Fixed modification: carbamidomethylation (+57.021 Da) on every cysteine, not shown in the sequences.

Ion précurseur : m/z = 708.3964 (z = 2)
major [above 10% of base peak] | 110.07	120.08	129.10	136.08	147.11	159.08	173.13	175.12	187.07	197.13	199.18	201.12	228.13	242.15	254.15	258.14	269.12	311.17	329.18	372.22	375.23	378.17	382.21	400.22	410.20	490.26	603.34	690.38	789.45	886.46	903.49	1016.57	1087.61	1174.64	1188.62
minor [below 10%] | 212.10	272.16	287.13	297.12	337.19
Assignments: 175.12: y1 +R | 375.23: y3 +SL | 490.26: y4 +D | 603.34: y5 +L | 690.38: y6 +S | 789.45: y7 +V | 903.49: y8 +N | 1016.57: y9 +L | 1087.61: y10 +A | 1174.64: y11 +S | 242.15: b3 +AGL | 329.18: b4 +S | 400.22: b5 +A | 886.46: y8-17 | 311.17: b4-18 | 382.21: b5-18 | 372.22: a5 | 159.08: internal-SA | 173.13: internal-LS-28 | 201.12: internal-LS | 228.13: internal-LN | 254.15: internal-LSA-18 | 258.14: internal-GLS | 272.16: internal-LSA
Possible sequences:
- AGLSALNVSLDSLR [firm, 99%]
Modifications: none
Formula: C60H106N18O21
Calculated mass: 1414.7780 Da
Matched intensity: 75%
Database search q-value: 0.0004
Precursor neutral mass: 1414.778 Da
Residues whose order the peaks leave open: A1-L3, S12-L13

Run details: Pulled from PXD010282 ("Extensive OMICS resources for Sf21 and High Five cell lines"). The study covers Spodoptera frugiperda and Trichoplusia ni. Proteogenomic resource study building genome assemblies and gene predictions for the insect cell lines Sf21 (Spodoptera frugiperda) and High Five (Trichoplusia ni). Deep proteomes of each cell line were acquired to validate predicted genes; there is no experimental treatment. The sample: strain: Sf21; material: cells; extract: tryptic peptides, high pH reversed-phase prefractionated; method: MaxQuant Andromeda peak list, HCD FTMS. Protease used: trypsin. Fragment peaks have been charge-reduced to 1+ wherever their charge could be determined.